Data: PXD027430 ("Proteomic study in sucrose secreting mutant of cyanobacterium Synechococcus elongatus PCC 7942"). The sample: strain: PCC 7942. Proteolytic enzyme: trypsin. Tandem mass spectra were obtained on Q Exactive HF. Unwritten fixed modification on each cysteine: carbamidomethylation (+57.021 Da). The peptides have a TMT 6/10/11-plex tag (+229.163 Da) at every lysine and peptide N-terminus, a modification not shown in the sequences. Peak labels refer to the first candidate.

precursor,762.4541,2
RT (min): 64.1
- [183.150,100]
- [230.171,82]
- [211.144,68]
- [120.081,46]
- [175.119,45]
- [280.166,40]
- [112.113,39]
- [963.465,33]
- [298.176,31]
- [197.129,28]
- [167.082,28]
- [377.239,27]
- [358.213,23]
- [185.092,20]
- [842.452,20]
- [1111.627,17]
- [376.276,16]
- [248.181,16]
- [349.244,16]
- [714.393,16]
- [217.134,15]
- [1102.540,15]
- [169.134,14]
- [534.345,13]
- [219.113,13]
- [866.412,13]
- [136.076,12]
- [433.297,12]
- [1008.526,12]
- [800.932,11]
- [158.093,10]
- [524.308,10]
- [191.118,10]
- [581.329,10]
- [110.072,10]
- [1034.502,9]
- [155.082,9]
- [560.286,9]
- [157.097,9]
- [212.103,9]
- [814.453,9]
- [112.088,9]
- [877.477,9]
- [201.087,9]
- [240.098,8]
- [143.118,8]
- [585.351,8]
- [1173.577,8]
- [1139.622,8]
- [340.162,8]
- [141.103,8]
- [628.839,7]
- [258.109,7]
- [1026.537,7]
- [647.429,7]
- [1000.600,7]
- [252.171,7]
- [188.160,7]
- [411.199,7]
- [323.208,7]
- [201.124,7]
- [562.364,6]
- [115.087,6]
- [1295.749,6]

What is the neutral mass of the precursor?
Subtract 1.00728 from the m/z and multiply the result by 2: 1522.894 Da.

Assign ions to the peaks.
ion	m/z
y1 +K	376.276
y2 +G	433.297
y3 +T	534.345
y4 +I	647.429
y8	1000.600
b1 +F	377.239
b2 +F	524.308
b3 +G	581.329
b6 +PAQ	877.477
a1	349.244
imm F	120.081
cleaved tag	230.171

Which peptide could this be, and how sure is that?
{"FFGPAQITGK": 0.99}

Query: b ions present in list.
b1, b2, b3 and b6.

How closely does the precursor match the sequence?
The calculated m/z is 762.4529, so the error is +1.5 ppm.

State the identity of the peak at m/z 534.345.
It is y3 at m/z 534.345: the last 3 residues (TGK), charge 1+.

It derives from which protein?
Protein translocase subunit SecD (secD, Q31RZ5), residues 165 to 174; it is shared, with other genes numbering 1.